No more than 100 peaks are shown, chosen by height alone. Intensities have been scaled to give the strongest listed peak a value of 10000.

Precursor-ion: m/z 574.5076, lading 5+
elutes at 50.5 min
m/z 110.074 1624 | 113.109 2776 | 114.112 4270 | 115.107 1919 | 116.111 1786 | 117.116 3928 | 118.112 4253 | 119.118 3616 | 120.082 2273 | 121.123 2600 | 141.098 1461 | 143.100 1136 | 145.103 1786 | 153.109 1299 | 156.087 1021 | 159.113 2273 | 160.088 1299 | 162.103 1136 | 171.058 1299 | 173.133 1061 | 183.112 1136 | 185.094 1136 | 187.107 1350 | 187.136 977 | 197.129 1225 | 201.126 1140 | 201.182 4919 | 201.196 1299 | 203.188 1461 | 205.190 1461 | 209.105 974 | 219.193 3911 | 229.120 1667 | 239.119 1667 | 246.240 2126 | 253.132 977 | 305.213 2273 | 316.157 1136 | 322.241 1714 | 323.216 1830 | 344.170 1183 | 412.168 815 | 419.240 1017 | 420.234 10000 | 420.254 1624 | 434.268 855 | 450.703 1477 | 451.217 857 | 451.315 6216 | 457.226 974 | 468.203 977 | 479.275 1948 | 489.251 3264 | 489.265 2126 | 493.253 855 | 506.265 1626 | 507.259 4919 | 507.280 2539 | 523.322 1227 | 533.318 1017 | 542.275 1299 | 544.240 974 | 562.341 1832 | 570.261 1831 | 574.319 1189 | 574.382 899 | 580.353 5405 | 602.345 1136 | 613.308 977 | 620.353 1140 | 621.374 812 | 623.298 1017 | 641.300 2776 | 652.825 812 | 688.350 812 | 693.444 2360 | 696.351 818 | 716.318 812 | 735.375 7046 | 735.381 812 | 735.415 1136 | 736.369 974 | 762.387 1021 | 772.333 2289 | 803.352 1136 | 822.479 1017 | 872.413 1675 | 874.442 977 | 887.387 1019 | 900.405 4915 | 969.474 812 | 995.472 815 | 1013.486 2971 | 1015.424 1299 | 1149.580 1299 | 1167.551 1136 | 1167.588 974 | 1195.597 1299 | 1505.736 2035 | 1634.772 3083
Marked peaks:
y1 451.32
y2 580.35
y3 693.44
y4 822.48
b1 420.23
b2 507.28
b3 620.35
b4 735.38
b8 1167.59
b9^2 652.83
b10^2 688.35
b12 1634.77
b13^2 874.44
y2-H2O 562.34
b2-H2O 489.27
b3-H2O 602.35
b8-H2O 1149.58
a2 479.28
internal-HAMQ 468.20
internal-PSFTHA 641.30
imm(H) 110.07
whole tag 305.21
tag reporter 113.11
tag reporter 114.11
tag reporter 115.11
tag reporter 116.11
tag reporter 117.12
tag reporter 118.11
tag reporter 119.12
Peptide: (itraq8)-DSLDPSFTHAMQLLSVEIEK(itraq8) (secure, 99%)
Modified residues: an iTRAQ 8-plex tag on the N-terminus and an iTRAQ 8-plex tag on K20; Formula: C113[13C]14H206N30[15N]2O40S; Precursor error: -6.4 ppm; Matched intensity: 39%; Bond coverage: 13 of 19; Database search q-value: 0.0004; From protein: KH domain-containing, RNA-binding, signal transduction-associated protein 1 (Khdrbs1, Q60749); Position in protein: 112-131; Observed mass: 2867.502 Da; Order not fixed by the main ion series: P5-T8, M11-Q12, L14-V16

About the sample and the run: Biological source: Mus musculus. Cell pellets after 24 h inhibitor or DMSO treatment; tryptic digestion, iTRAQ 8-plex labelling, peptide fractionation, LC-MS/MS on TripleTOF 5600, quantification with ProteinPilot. Conditions of this sample: material: cultured fibroblast cells; time: 24 h treatment; medium: DMEM with 10% fetal bovine serum; mixed in run: normal NIH-3T3 and Ras-transformed NIH-3T3 cells treated with vehicle (DMSO), geldanamycin, PU-H71 or pochoxime A. The proteins were cleaved with trypsin. The instrument used was TripleTOF 5600.